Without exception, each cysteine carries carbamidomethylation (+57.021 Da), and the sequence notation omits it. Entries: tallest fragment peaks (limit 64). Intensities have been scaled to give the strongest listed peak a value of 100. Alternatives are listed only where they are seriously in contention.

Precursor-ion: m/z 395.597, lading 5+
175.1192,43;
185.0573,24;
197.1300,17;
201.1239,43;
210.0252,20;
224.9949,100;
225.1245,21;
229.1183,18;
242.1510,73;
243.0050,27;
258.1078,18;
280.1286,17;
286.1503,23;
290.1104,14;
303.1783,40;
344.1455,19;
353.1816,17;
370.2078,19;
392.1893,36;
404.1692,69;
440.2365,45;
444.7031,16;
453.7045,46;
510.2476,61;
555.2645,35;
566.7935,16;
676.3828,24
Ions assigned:
y1	175.12
y2	303.18
y3	440.24
y4	555.26
y6²⁺	404.17
y7²⁺	453.70
y8²⁺	510.25
y9²⁺	566.79
b2	242.15
b3	370.21
y2-NH3	286.15
y7-H2O²⁺	444.70
b2-NH3	225.12
b3-NH3	353.18
precursor-NH3⁵⁺	392.19
int. LD-CO	201.12
int. LD	229.12
int. QE	258.11
int. LDD	344.15
Potential peptides:
* LQQELDDLLVDLDHQR, carrying an aluminium ion in place of three protons (+23.958 Da) at an undetermined site (confidence 90%)
Observed mass: 1972.949 Da

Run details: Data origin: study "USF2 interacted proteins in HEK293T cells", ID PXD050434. Species sampled: Homo sapiens. Recorded for this sample: strain: HEK293T; material: cells; genotype: overexpression of GFP-USF2; treatment: GFP-Trap pull-down (bait GFP-USF2); extract: GFP-Trap eluate. Peptides were produced with trypsin as the protease. MS/MS on Orbitrap Exploris 240, fragmentation by HCD.